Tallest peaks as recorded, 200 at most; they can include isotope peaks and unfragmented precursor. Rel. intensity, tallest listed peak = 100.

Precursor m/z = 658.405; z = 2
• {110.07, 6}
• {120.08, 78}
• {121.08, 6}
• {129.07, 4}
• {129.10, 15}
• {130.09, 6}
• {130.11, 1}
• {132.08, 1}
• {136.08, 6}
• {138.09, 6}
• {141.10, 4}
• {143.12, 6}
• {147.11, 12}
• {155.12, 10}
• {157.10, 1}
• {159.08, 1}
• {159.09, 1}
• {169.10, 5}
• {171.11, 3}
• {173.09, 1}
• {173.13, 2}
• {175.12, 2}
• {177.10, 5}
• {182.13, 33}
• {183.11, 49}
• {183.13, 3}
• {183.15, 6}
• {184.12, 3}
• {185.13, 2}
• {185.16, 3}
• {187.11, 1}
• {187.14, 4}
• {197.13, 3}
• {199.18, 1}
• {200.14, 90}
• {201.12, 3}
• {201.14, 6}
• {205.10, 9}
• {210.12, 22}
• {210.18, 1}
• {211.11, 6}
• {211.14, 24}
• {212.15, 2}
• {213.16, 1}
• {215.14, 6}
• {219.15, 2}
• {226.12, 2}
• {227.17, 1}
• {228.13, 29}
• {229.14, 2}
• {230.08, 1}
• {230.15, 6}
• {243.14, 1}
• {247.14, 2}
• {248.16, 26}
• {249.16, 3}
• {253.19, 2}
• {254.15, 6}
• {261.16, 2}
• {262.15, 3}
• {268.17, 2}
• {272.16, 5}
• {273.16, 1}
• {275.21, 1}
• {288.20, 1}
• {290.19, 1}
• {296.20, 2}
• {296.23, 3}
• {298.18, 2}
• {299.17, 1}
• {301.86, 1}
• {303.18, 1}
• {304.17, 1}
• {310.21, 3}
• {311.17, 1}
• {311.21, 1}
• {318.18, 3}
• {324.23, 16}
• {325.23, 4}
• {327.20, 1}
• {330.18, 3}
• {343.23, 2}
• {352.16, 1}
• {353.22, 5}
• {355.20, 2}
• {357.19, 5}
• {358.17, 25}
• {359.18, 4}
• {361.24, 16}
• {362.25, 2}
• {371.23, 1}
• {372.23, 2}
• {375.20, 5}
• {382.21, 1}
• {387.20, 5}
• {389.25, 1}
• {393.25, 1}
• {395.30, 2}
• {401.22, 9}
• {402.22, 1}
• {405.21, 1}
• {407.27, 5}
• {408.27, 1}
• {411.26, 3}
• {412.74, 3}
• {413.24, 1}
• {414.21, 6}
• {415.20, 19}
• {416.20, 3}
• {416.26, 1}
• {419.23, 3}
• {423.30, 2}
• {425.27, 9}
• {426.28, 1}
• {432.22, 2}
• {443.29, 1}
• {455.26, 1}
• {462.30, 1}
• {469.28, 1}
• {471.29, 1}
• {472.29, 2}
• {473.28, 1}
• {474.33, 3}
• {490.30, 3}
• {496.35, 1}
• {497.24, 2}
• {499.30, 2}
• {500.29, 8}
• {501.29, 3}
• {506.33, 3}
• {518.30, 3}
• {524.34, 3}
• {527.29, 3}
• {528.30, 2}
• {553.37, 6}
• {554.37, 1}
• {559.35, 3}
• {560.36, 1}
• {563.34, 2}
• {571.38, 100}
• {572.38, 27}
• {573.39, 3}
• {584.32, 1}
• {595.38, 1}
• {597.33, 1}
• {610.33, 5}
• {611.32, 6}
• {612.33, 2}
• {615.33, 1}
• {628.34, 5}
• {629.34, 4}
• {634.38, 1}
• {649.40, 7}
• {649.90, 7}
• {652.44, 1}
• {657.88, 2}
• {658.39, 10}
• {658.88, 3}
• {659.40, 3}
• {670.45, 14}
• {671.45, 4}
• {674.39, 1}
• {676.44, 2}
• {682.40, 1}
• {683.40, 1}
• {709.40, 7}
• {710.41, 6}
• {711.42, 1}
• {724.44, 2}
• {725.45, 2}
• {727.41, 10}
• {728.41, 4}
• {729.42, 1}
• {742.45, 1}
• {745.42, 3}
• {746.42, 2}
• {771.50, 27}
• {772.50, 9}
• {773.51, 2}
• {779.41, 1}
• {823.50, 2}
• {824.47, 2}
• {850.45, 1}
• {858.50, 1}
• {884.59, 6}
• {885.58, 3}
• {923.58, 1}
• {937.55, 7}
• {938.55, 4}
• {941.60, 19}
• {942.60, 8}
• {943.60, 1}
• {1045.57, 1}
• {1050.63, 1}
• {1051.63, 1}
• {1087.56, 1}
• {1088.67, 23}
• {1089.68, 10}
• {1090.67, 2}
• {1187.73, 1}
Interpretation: QVFGLTVPLITK (confidence 99%)
Chemical formula: C63H106N14O16 | Explained intensity: 76% | Bonds covered: 11 of 11
Annotated peaks: 147.11: y1, 248.16: y2, 361.24: y3, 474.33: y4, 571.38: y5, 670.45: y6, 771.50: y7, 884.59: y8, 941.60: y9, 1088.67: y10, 1187.73: y11, 228.13: b2, 375.20: b3, 432.22: b4, 745.42: b7, 129.10: y1-H2O, 130.09: y1-NH3, 230.15: y2-H2O, 343.23: y3-H2O, 553.37: y5-H2O, 652.44: y6-H2O, 923.58: y9-H2O, 462.30: y9-H2O++, 210.12: b2-H2O, 211.11: b2-NH3, 357.19: b3-H2O, 358.17: b3-NH3, 414.21: b4-H2O, 415.20: b4-NH3, 527.29: b5-H2O, 628.34: b6-H2O, 727.41: b7-H2O, 824.47: b8-H2O, 937.55: b9-H2O, 1050.63: b10-H2O, 200.14: a2, 649.40: precursor-H2O++, 143.12: GL-CO internal, 171.11: GL internal, 173.13: TV-CO internal, 177.10: FG-CO internal, 183.11: TV-H2O internal, 183.15: PL-CO internal, 187.14: LT-CO internal, 197.13: VP internal, 199.18: LI-CO internal, 201.12: TV internal, 205.10: FG internal, 211.14: PL internal, 215.14: LT internal, 219.15: VF-CO internal, 227.17: LI internal, 247.14: VF internal, 254.15: GLT-H2O internal, 272.16: GLT internal, 298.18: TVP internal, 304.17: VFG internal, 310.21: VPL internal, 318.18: FGL internal, 324.23: PLI internal, 371.23: GLTV internal, 411.26: LTVP internal, 419.23: FGLT internal, 423.30: VPLI internal, 425.27: PLIT internal, 120.08: imm. F, 121.08: imm. F iso1, 130.11: y1-H2O iso1, 184.12: TV-H2O internal iso1, 201.14: a2 iso1, 212.15: PL internal iso1, 229.14: b2 iso1, 249.16: y2 iso1, 273.16: GLT internal iso1, 359.18: b3-NH3 iso1, 362.25: y3 iso1, 416.20: b4-NH3 iso1, 426.28: PLIT internal iso1, 528.30: b5-H2O iso1, 554.37: y5-H2O iso1, 572.38: y5 iso1, 573.39: y5 iso2, 649.90: precursor-H2O++ iso1, 671.45: y6 iso1, 728.41: b7-H2O iso1, 729.42: b7-H2O iso2, 746.42: b7 iso1, 772.50: y7 iso1, 773.51: y7 iso2, 938.55: b9-H2O iso1, 942.60: y9 iso1, 943.60: y9 iso2, 1089.68: y10 iso1

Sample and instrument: Proteins were subjected to digestion with trypsin. Instrument: Q Exactive (fragmentation by HCD).